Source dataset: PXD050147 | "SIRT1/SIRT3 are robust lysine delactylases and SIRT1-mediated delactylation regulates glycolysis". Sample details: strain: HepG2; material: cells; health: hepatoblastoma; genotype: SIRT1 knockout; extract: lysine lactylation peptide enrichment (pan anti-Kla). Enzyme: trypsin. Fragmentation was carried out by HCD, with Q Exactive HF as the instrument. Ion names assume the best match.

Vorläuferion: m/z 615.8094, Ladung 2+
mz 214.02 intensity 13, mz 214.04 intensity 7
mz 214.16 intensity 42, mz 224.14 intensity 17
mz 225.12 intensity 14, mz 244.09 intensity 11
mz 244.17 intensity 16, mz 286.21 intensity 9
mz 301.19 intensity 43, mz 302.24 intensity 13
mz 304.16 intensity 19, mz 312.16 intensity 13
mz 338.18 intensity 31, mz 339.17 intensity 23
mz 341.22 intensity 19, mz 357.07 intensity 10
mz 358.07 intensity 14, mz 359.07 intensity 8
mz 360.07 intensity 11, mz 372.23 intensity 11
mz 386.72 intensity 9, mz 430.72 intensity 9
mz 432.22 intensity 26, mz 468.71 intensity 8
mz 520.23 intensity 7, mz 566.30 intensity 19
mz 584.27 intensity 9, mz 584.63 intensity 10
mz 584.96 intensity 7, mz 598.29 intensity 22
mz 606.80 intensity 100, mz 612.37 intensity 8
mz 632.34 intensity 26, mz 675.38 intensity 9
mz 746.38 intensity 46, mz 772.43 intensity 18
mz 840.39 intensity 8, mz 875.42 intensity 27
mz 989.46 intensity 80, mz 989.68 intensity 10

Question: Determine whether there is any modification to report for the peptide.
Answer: Yes, lactylation on K6.

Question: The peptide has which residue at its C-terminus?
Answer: Residue: arginine (R).

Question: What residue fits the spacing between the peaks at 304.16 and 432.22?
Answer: The match is glutamine (Q): gap 128.06, residue mass 128.06.

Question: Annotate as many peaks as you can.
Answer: 606.80 is precursor-H2O(2+) | 989.46 is y7 | 746.38 is y5 | 214.16 is a2 | 338.18 is b3-H2O | 875.42 is y6 | 432.22 is y3 | 632.34 is y4 | 339.17 is b3-NH3 | 304.16 is y2 | 224.14 is b2-H2O | 225.12 is b2-NH3 | 244.09 is int(NE)

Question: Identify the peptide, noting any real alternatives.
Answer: QLNENK[+72.0211]QER, probability 0.90